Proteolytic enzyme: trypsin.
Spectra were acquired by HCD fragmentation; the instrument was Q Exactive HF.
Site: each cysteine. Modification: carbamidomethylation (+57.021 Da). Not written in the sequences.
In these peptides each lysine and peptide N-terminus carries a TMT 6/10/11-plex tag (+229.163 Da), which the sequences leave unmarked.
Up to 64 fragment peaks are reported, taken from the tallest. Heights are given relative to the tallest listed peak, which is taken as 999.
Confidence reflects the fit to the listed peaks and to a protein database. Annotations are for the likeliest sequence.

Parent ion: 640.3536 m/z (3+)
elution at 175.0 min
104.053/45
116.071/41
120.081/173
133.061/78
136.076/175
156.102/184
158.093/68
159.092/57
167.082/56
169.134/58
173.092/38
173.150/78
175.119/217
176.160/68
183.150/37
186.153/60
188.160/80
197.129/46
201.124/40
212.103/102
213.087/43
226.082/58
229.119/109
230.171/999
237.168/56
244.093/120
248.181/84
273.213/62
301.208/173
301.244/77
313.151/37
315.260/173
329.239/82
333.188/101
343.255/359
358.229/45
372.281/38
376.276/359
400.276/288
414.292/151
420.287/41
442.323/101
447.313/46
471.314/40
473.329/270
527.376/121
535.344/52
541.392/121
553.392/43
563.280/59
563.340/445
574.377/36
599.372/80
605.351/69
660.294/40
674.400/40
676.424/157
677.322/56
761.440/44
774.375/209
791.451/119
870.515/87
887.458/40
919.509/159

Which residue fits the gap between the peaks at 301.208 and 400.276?
Between the peaks lies a gap of 99.068, matching valine (V), for which the residue mass is 99.068.

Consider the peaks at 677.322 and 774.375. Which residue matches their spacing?
Measured gap 97.053 versus residue mass 97.053: a match to proline (P).

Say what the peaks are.
imm. Y (136.076), y1-17 (158.093), y1 (175.119), cleaved tag (230.171), a1 (273.213), b1 (301.208), internal-PNT (313.151), y3 (333.188), a2 (372.281), b2 (400.276), a3 (535.344), y5 (563.280), b3 (563.340), y6-17 (660.294), b4 (676.424), y6 (677.322), y7 (774.375), b5 (791.451), y8 (887.458), b6 (919.509)

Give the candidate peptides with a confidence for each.
1. AVYIDQILPNTEASR: near certain, 99%

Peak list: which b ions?
b1, b2, b3, b4, b5 and b6.